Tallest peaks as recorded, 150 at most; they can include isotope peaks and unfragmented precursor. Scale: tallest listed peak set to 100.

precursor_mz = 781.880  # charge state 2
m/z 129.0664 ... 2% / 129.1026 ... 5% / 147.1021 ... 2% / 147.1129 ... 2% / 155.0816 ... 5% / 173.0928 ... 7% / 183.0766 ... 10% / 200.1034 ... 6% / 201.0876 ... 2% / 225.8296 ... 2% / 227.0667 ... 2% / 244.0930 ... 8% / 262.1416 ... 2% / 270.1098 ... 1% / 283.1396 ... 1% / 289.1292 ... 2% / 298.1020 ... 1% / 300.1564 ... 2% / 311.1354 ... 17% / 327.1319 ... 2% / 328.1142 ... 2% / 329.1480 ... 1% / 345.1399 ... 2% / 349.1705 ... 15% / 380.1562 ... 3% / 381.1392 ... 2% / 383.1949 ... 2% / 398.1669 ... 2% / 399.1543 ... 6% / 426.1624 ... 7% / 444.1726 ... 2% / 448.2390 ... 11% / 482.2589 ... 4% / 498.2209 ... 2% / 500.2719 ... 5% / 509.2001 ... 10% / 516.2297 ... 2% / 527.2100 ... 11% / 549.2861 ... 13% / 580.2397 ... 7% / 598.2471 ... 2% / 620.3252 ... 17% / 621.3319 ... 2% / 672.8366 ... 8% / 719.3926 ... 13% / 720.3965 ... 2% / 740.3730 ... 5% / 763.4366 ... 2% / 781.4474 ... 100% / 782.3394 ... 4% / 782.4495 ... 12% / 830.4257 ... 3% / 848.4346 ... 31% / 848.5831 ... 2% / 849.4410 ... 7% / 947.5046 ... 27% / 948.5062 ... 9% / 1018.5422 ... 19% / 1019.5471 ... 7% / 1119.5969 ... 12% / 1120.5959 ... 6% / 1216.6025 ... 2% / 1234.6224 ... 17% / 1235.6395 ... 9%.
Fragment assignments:
848.4346  y8+
947.5046  y9+
1018.5422  y10+
1234.6224  y12+
620.3252  y6+
311.1354  b3-H2O+
349.1705  y3+
549.2861  y5+
719.3926  y7+
1119.5969  y11+
448.2390  y4+
527.2100  b5-H2O+
183.0766  b2-H2O+
948.5062  y9+ 13C
244.0930  internal QD
672.8366  y13-H2O++
849.4410  y8+ 13C
1019.5471  y10+ 13C
173.0928  a2+
426.1624  b4-H2O+
1120.5959  y11+ 13C
200.1034  internal AQ
129.1026  y1-H2O+
830.4257  y8-H2O+
262.1416  y2+
147.1129  y1+
444.1726  b4+
201.0876  b2+
720.3965  y7+ 13C
345.1399  internal QDT
300.1564  internal AVE
621.3319  y6+ 13C
1216.6025  y12-H2O+
327.1319  internal QDT-H2O
598.2471  b6-H2O+
329.1480  b3+
Peptide matches: {"EAQDTAVEVATVSDK": 0.99}
Mods: none | Calculated mass: 1561.7471 Da | Matched intensity: 61% | Bond coverage: 13 of 14 | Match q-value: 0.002 | Organism: Solanum lycopersicum | Observed mass: 1561.745 Da | Cleavage: one end was not made by the enzyme | Order not shown by the fragments: E1-A2

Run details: The sample originates from Solanum lycopersicum. Sample details: strain: Micro-Tom; material: stamens from 10 mm floral buds. Cleaved with trypsin. For these measurements the instrument was Q Exactive.